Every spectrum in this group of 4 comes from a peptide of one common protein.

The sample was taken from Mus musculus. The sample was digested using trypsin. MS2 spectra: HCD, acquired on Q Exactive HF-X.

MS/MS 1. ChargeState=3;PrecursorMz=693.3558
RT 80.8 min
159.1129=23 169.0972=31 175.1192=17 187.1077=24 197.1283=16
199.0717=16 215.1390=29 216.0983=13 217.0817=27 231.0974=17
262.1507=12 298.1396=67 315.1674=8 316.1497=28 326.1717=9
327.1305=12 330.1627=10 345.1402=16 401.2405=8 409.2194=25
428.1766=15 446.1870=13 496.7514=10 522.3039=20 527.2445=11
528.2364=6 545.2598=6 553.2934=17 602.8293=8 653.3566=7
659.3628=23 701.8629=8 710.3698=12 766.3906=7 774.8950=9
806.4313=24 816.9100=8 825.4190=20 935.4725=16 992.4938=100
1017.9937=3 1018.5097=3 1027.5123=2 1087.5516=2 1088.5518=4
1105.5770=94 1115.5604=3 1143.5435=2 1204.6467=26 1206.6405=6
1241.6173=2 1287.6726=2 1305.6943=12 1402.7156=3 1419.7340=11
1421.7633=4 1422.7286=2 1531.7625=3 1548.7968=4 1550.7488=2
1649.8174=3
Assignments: 159.1129 a2+; 169.0972 b2-H2O+; 175.1192 y1+; 187.1077 b2+; 197.1283 int. IT-H2O; 199.0717 int. SE-H2O; 215.1390 int. IT; 216.0983 int. NT; 217.0817 int. SE; 231.0974 int. TE; 262.1507 y2+; 298.1396 b3-H2O+; 315.1674 int. NTV; 316.1497 b3+; 327.1305 int. TEN-H2O; 345.1402 int. TEN; 409.2194 y3+; 446.1870 int. TENT; 496.7514 y8++; 522.3039 y4+; 553.2934 y9++; 602.8293 y10++; 653.3566 y11++; 659.3628 y5+; 701.8629 y12-NH3++; 710.3698 y12++; 774.8950 y13++; 806.4313 y6+; 816.9100 y14-NH3++; 825.4190 y14++; 935.4725 y7+; 992.4938 y8+; 1088.5518 y9-NH3+; 1105.5770 y9+; 1204.6467 y10+; 1305.6943 y11+; 1402.7156 y12-NH3+; 1419.7340 y12+; 1531.7625 y13-NH3+; 1649.8174 y14+
What it could be: {"VSEITENTVLGEFHLFSR": 0.99}

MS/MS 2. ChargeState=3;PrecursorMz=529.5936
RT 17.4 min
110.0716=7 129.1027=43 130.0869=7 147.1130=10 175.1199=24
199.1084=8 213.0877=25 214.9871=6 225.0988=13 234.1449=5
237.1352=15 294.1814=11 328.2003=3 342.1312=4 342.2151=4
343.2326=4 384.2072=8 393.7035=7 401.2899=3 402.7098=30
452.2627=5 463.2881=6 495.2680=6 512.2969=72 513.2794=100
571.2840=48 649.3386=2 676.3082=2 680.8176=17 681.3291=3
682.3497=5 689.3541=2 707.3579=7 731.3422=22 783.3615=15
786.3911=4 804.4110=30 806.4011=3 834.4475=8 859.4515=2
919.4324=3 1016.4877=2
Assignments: 129.1027 y1-H2O+; 130.0869 y1-NH3+; 147.1130 y1+; 234.1449 y2+; 342.1312 int. DPE; 342.2151 b3+; 393.7035 y7-H2O++; 402.7098 y7++; 463.2881 y4+; 571.2840 b6+; 689.3541 y6-H2O+; 707.3579 y6+; 783.3615 b8+; 804.4110 y7+; 919.4324 y8+; 1016.4877 y9+
What it could be: {"KNVGGDPDPEDTKSK": 0.99}

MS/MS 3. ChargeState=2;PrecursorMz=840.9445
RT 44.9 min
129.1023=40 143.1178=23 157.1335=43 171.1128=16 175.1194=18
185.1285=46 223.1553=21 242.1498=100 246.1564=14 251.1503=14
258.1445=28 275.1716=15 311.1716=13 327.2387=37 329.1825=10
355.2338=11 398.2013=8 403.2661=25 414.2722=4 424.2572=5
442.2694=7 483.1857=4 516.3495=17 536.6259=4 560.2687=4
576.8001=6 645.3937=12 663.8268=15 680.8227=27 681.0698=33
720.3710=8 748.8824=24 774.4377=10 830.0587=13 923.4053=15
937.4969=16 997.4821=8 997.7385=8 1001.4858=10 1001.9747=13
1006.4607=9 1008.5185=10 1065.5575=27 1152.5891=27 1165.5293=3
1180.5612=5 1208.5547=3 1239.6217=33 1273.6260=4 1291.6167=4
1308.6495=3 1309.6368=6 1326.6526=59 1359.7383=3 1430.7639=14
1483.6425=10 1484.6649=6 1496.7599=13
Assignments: 129.1023 y1-H2O+; 143.1178 int. LG-CO; 157.1335 a2+; 171.1128 int. LG; 185.1285 b2+; 242.1498 b3+; 258.1445 y2-NH3+; 275.1716 y2+; 327.2387 a4+; 355.2338 b4+; 403.2661 y3+; 414.2722 a5+; 424.2572 b5-H2O+; 442.2694 b5+; 516.3495 y4+; 576.8001 y10++; 645.3937 y5+; 663.8268 y12++; 720.3710 y13++; 748.8824 y14++; 774.4377 y6+; 937.4969 y7+; 1065.5575 y9+; 1152.5891 y10+; 1165.5293 b12+; 1239.6217 y11+; 1308.6495 y12-H2O+; 1309.6368 y12-NH3+; 1326.6526 y12+; 1496.7599 y14+
What it could be: {"ALGLSSSGAYEELKQK": 0.99}

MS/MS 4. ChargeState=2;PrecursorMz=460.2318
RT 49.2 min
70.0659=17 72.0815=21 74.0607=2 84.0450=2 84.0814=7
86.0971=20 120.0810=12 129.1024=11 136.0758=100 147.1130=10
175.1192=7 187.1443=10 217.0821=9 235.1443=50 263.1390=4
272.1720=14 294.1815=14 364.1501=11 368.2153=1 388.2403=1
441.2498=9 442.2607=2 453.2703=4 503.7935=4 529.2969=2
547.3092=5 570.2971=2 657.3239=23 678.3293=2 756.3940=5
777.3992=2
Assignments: 72.0815 immonium V; 84.0450 immonium E-H2O; 84.0814 immonium K-NH3; 120.0810 immonium F; 129.1024 y1-H2O+; 136.0758 immonium Y; 147.1130 y1+; 217.0821 int. SE; 235.1443 a2+; 263.1390 b2+; 294.1815 y2+; 364.1501 int. SEF; 441.2498 y3+; 570.2971 y4+; 657.3239 y5+; 756.3940 y6+
What it could be: {"YVSEFFK": 0.99}

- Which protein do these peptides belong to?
  Protein TASOR (Tasor, Q69ZR9).